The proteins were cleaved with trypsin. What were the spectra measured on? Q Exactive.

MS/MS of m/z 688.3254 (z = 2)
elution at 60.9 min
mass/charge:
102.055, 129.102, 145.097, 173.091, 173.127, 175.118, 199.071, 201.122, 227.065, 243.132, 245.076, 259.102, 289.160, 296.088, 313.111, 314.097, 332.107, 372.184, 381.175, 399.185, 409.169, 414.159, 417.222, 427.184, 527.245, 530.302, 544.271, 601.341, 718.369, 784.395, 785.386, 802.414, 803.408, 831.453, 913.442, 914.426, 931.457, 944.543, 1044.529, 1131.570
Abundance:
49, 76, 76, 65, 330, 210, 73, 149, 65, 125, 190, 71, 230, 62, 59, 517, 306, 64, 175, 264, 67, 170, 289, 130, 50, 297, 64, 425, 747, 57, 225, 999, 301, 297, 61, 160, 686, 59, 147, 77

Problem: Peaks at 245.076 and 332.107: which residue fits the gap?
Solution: The gap is 87.031, which matches serine (S), residue mass 87.032.

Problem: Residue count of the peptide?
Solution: It contains 12 residues.

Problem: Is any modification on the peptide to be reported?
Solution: No, nothing to report.

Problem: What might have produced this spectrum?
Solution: EDSLENSALQNR
Assignment confidence: 99%

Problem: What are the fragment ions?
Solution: 102.055 a1; 173.127 SL-CO internal; 175.118 y1; 201.122 SL internal; 227.065 b2-H2O; 243.132 LE internal; 245.076 b2; 289.160 y2; 314.097 b3-H2O; 332.107 b3; 417.222 y3; 427.184 b4-H2O; 530.302 y4; 601.341 y5; 784.395 y7-H2O; 785.386 y7-NH3; 802.414 y7; 913.442 y8-H2O; 914.426 y8-NH3; 931.457 y8; 1044.529 y9; 1131.570 y10

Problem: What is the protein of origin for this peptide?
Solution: Phospholipid-transporting ATPase DNF2 (DNF2, Q12675), residues 190 to 201.